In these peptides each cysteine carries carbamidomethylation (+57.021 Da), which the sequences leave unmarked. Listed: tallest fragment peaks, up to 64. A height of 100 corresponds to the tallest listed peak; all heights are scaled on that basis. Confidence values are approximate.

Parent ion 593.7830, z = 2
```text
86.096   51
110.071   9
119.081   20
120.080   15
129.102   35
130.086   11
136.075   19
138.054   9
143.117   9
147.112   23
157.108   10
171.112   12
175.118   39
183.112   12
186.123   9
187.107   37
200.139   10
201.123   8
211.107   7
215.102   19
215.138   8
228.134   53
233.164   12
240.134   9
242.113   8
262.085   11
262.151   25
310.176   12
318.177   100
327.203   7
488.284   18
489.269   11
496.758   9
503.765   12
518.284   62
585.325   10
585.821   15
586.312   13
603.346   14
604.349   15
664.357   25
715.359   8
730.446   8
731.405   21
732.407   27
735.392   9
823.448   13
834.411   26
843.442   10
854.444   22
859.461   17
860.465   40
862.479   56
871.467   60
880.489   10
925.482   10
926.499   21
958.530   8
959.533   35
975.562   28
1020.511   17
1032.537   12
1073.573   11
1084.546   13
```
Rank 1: TCAYM[+15.9949]GLNLK (weak, 40%)
Observed mass: 1185.551 Da
Peak labels: 147.112 y1; 854.444 y7; 925.482 y8; 262.085 b2; 129.102 y1-H2O; 130.086 y1-NH3; 86.096 imm. L/I; 136.075 imm. Y

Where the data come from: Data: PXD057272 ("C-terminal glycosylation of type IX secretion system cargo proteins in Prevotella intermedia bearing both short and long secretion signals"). Organism of origin: Prevotella intermedia ATCC 25611 = DSM 20706. Recorded for this sample: strain: ATCC 25611; medium: brain-heart infusion and tryptic soy broth with hemin, vitamin K and cysteine; time: 24 h growth. For digestion, trypsin was used. The spectra were recorded on Orbitrap Fusion Lumos.